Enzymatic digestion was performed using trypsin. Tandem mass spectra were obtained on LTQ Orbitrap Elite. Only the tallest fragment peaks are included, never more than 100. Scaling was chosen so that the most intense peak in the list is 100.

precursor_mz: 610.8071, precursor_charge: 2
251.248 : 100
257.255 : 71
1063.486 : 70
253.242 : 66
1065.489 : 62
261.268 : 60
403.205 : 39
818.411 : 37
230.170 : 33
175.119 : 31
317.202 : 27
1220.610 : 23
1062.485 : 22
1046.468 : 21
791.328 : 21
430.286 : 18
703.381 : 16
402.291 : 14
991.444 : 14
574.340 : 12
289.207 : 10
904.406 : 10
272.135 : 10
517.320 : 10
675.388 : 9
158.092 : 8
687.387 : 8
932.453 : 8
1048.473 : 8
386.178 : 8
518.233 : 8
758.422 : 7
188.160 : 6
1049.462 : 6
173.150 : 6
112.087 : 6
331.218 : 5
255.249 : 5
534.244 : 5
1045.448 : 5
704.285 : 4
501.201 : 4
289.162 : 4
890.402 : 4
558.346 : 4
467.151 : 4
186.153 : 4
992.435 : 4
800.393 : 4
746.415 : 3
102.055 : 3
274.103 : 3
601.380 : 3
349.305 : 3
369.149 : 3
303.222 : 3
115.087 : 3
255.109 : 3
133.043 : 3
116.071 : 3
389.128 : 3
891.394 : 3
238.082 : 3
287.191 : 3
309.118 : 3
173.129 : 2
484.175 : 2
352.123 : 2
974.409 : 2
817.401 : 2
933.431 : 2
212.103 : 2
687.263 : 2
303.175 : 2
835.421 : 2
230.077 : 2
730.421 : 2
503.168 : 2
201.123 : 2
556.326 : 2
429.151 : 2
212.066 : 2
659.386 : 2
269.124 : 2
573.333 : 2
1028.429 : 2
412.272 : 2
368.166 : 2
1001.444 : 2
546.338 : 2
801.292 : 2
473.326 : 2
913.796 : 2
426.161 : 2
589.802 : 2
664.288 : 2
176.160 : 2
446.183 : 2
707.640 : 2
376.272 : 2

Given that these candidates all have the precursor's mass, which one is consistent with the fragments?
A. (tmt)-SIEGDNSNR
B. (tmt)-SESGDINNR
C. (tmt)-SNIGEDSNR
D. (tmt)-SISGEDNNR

Answer D: (tmt)-SISGEDNNR.

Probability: 0.99
Fragment matches:
m/z 175.12: y1
m/z 289.16: y2
m/z 403.21: y3
m/z 518.23: y4
m/z 791.33: y7
m/z 904.41: y8
m/z 317.20: b1
m/z 430.29: b2
m/z 517.32: b3
m/z 574.34: b4
m/z 703.38: b5
m/z 818.41: b6
m/z 932.45: b7
m/z 158.09: y1-NH3
m/z 272.14: y2-NH3
m/z 386.18: y3-NH3
m/z 501.20: y4-NH3
m/z 687.26: y6-NH3
m/z 412.27: b2-H2O
m/z 556.33: b4-H2O
m/z 800.39: b6-H2O
m/z 289.21: a1
m/z 402.29: a2
m/z 675.39: a5
m/z 1220.61: parent
m/z 274.10: internal SGE
m/z 389.13: internal SGED
m/z 102.06: imm E
m/z 112.09: imm R-NH3
m/z 230.17: intact tag